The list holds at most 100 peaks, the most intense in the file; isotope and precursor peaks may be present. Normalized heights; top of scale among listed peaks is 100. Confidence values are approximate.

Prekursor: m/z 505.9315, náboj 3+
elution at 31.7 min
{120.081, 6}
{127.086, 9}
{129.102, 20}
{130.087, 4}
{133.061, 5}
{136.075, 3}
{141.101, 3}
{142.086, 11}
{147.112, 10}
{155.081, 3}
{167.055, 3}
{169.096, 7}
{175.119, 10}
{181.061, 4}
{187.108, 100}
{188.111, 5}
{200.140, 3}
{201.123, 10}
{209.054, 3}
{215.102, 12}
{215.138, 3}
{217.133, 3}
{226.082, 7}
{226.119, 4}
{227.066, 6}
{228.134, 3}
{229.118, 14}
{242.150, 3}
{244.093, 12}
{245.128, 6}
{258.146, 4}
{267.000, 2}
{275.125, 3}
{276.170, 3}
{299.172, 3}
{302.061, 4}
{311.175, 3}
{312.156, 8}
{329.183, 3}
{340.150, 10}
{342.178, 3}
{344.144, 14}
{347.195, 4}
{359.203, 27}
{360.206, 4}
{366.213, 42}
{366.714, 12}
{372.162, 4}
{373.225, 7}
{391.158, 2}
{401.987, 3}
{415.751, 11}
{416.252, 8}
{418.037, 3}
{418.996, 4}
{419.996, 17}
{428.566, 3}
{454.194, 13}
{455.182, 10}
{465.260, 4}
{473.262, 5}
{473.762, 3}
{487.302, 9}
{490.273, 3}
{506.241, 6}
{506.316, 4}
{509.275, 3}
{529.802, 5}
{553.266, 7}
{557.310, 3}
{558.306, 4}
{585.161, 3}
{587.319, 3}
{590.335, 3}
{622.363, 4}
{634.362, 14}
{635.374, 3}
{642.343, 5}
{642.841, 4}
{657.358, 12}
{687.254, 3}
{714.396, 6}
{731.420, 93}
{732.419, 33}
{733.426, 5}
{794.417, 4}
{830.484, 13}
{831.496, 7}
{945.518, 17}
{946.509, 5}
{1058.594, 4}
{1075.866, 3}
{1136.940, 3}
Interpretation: DVQDIDVPFKPSR (99%)
Calculated mass: 1514.7729 Da; Intensity explained: 66%; Backbone bonds with an ion: 10 of 12; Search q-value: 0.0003; Order not shown by the fragments: D1-V2, P11-S12
Matched peaks: immonium F at 120.081; y1+ at 175.119; a2+ at 187.108; a2+ isotope at 188.111; internal-VQ-CO at 200.140; internal-DI-CO at 201.123; b2+ at 215.102; internal-VQ at 228.134; internal-DI at 229.118; internal-QD at 244.093; y2-NH3+ at 245.128; internal-FK at 276.170; internal-DVP at 312.156; y3-NH3+ at 342.178; internal-DID at 344.144; y3+ at 359.203; y3+ isotope at 360.206; y6++ at 366.213; y6++ isotope at 366.714; internal-PFK at 373.225; y7++ at 415.751; y7++ isotope at 416.252; y8++ at 473.262; y8++ isotope at 473.762; y4+ at 487.302; y9++ at 529.802; b5-H2O+ at 553.266; internal-PFKPS at 557.310; y10++ at 587.319; y5+ at 634.362; y11-H2O++ at 642.343; y11-H2O++ isotope at 642.841; y6-NH3+ at 714.396; y6+ at 731.420; y6+ isotope at 732.419; y6+ 2nd isotope at 733.426; y7+ at 830.484; y8+ at 945.518; y9+ at 1058.594

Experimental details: enzyme=trypsin. Run on Q Exactive HF, fragmented with HCD.